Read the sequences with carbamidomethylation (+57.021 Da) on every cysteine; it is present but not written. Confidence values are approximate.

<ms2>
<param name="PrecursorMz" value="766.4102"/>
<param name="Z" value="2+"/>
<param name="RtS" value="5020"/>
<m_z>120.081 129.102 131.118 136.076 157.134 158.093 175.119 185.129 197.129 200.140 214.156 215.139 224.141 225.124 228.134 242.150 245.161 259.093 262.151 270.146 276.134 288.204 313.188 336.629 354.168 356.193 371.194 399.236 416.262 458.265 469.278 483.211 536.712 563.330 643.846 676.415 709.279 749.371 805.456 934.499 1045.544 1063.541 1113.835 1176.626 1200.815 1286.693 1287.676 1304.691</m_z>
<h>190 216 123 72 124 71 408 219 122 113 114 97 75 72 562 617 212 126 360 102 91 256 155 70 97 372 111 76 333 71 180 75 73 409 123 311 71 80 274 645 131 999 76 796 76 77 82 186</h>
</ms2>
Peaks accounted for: 1063.541 = y8 | 1176.626 = y9 | 934.499 = y7 | 242.150 = LQ internal | 228.134 = b2 | 563.330 = y4 | 175.119 = y1 | 356.193 = b3 | 416.262 = y3 | 676.415 = y5 | 805.456 = y6 | 288.204 = y2 | 120.081 = F immonium | 1304.691 = y10 | 469.278 = b4 | 259.093 = EE internal | 643.846 = y10-H2O++ | 214.156 = LQ-CO internal | 200.140 = a2 | 371.194 = QLE internal | 276.134 = FQ internal | 399.236 = y3-NH3 | 158.093 = y1-NH3
Match: [Carbamyl]-ALQLEEELFQLR
Est. probability: 99%
Precursor error: +1.1 ppm | Matched intensity: 72% | Protein: Coiled-coil domain-containing protein 88B (CCDC88B, A6NC98) | Protein positions: 945-956 | Protein's organism: Homo sapiens | Observed mass: 1530.806 Da | Residues whose order the peaks leave open: A1-L2

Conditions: Organism of origin: Homo sapiens. Protein digestion was performed with trypsin. The method of fragmentation was HCD.